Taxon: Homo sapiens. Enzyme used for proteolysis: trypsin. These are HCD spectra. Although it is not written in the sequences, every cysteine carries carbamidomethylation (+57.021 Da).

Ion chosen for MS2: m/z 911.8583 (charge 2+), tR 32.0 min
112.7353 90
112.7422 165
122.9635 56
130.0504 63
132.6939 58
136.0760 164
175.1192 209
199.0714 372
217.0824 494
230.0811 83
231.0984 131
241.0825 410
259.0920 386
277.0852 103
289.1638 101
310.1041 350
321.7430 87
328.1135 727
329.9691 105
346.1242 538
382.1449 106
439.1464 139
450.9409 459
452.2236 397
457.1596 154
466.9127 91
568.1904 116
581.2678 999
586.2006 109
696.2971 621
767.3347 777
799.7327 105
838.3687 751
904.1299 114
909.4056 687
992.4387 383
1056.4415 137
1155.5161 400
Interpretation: EESEEYM(ox)AAADEYNR [99%]
Molecular formula: C74H107N19O33S | Calculated monoisotopic mass: 1821.6999 Da | Error: +1.2 ppm | Share of listed intensity explained: 77% | Cleavages seen: 11 of 14 | From protein: Occludin (OCLN, Q16625) | Organism: Homo sapiens | Order taken from the database: E4-Y6
Annotated peaks:
112.7353 90 ?
112.7422 165 ?
122.9635 56 ?
130.0504 63 ?
132.6939 58 ?
136.0760 164 immonium Y
175.1192 209 y1
199.0714 372 internal ES-H2O
217.0824 494 internal ES
230.0811 83 ?
231.0984 131 a2
241.0825 410 b2-H2O
259.0920 386 b2
277.0852 103 ?
289.1638 101 y2
310.1041 350 ?
321.7430 87 ?
328.1135 727 b3-H2O
329.9691 105 ?
346.1242 538 b3
382.1449 106 internal YM(ox)A
439.1464 139 ?
450.9409 459 ?
452.2236 397 y3
457.1596 154 b4-H2O
466.9127 91 ?
568.1904 116 ?
581.2678 999 y4
586.2006 109 b5-H2O
696.2971 621 y5
767.3347 777 y6
799.7327 105 ?
838.3687 751 y7
904.1299 114 ?
909.4056 687 y8
992.4387 383 y9-CH4SO
1056.4415 137 y9
1155.5161 400 ?